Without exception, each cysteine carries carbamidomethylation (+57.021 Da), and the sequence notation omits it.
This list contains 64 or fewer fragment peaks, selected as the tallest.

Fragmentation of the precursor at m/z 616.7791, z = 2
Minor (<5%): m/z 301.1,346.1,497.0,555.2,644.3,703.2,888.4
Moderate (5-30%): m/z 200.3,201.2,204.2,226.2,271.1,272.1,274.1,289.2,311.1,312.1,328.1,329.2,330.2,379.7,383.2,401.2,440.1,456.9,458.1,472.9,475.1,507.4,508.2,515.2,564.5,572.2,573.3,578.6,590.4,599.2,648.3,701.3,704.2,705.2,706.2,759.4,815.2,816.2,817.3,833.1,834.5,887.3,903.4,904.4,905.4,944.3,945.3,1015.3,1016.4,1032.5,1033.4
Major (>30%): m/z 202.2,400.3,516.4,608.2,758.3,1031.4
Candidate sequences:
1. SNSGEGGEDPKR (99%)
PTMs: none; Precursor mass error: +0.6 ppm; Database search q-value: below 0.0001; Protein: Glutamate synthase [NADPH] large chain (gltA, P39812); Protein positions: 893-904; Taxon: Bacillus subtilis; Precursor neutral mass: 1231.544 Da; Order taken from the database: P10-R12
Fragment ions: y3 (400.3), y7 (758.3), precursor-H2O^2 (608.2), y10^2 (516.4), b2 (202.2), y10 (1031.4), b9 (833.1), y9 (944.3), y10 isotope (1032.5), b4-H2O (328.1), y6 (701.3), y4 (515.2), y7 isotope (759.4), y8 (887.3), b3 (289.2), b9-NH3 (816.2), y3 isotope (401.2), y9^2 (472.9), b5 (475.1), y11^2 (573.3), y9 isotope (945.3), b5-H2O (456.9), b7-NH3 (572.2), b3-NH3 (272.1), y3-NH3 (383.2), y7^2 (379.7), b9-H2O (815.2), b3-H2O (271.1), b9-NH3 isotope (817.3), b4 (346.1), y8 isotope (888.4), y5 (644.3)

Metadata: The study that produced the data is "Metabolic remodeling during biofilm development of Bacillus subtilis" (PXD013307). Material from Bacillus subtilis subsp. subtilis NCIB 3610 = ATCC 6051 = DSM 10 was analysed. Experimental condition: strain: NCIB 3610; material: pellicle biofilm cells; time: 28 h. The peptides come from proteins digested with trypsin. Fragmentation: HCD. The fragment scans are low resolution (about ±0.5 m/z).